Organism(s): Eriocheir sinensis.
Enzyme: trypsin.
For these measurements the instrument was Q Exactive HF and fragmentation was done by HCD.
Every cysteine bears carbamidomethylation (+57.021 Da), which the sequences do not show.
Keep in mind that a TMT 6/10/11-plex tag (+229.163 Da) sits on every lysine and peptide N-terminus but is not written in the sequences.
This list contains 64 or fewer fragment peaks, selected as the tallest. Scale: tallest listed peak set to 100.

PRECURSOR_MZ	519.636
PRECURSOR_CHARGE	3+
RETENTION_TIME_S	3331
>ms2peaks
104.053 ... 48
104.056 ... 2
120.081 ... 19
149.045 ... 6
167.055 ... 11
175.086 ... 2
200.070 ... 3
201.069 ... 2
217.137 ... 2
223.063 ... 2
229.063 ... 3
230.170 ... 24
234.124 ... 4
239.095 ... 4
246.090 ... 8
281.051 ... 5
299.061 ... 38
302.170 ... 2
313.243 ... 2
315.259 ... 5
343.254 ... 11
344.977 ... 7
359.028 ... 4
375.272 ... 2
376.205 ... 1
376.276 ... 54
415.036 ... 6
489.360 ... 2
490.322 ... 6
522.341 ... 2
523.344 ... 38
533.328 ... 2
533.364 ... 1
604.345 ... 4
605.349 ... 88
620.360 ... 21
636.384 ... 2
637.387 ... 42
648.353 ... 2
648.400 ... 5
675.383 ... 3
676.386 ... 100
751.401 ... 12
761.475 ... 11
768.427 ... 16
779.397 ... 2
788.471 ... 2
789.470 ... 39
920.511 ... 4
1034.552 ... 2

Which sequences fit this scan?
{"LFDAIMNFK": "very strong, 99%"}

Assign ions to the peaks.
M immonium (104.053); F immonium (120.081); intact tag (230.170); internal MN (246.090); a1 (315.259); b1 (343.254); y4-17^2 (376.205); y1 (376.276); b2 (490.322); y2 (523.344); b3 (605.349); y3-17 (620.360); y3 (637.387); b4 (676.386); y4-17 (751.401); a5 (761.475); y4 (768.427); b5 (789.470); b6 (920.511); b7 (1034.552)

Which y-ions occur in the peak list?
y1, y2, y3 and y4.